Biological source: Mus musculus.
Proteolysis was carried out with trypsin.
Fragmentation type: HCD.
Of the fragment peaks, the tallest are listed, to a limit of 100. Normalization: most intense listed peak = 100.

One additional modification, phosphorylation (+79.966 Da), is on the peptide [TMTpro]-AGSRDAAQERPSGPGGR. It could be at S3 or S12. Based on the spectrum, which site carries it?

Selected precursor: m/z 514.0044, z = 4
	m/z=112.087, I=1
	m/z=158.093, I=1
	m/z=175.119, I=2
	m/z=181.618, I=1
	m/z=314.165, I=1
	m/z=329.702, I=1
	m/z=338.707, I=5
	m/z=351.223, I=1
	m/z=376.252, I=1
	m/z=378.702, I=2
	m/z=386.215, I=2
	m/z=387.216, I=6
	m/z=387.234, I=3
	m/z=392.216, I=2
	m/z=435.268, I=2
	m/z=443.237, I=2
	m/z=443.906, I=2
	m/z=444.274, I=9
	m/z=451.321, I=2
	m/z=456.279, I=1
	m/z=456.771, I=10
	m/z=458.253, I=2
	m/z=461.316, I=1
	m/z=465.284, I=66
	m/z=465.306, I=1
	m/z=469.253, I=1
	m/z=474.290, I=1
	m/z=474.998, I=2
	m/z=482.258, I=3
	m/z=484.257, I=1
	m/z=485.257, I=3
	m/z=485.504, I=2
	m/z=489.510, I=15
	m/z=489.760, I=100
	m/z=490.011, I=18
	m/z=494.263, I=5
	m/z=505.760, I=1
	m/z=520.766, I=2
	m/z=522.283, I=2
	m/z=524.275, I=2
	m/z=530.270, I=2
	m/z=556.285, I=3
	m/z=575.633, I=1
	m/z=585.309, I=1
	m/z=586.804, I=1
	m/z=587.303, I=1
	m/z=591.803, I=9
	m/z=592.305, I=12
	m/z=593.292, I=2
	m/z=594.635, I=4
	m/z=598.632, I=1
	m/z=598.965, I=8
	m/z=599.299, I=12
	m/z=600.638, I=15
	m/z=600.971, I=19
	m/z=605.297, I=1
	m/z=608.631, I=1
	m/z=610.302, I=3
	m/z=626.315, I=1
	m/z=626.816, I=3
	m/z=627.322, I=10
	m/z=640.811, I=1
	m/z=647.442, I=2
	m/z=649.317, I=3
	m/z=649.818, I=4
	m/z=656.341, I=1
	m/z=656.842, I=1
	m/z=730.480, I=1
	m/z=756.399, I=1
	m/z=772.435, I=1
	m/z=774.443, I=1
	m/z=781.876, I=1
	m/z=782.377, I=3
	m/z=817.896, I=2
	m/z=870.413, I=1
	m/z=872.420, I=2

Supporting ion data: y11++ at 556.285, y12++ at 591.803 and y7 at 627.322. Fit: S3, not S12. The position is S3, as in [TMTpro]-AGS[Phospho]RDAAQERPSGPGGR.

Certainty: 99%
Peak identities: 489.51 [p-H3PO4++++] | 592.31 [y12++ M+1] | 627.32 [y7] | 591.80 [y12++] | 387.22 [b5-H3PO4++] | 649.82 [y13++ M+1] | 556.29 [y11++] | 649.32 [y13++] | 443.24 [y5] | 175.12 [y1] | 530.27 [y6] | 392.22 [y8++] | 522.28 [b8-H3PO4++] | 458.25 [b7-H3PO4++] | 386.22 [y4] | 520.77 [y10++] | 329.70 [b4-H3PO4++] | 587.30 [b9-H3PO4++ M+1] | 376.25 [b1] | 112.09 [Imm-R-NH3] | 314.17 [y7++] | 586.80 [b9-H3PO4++] | 158.09 [y1-NH3]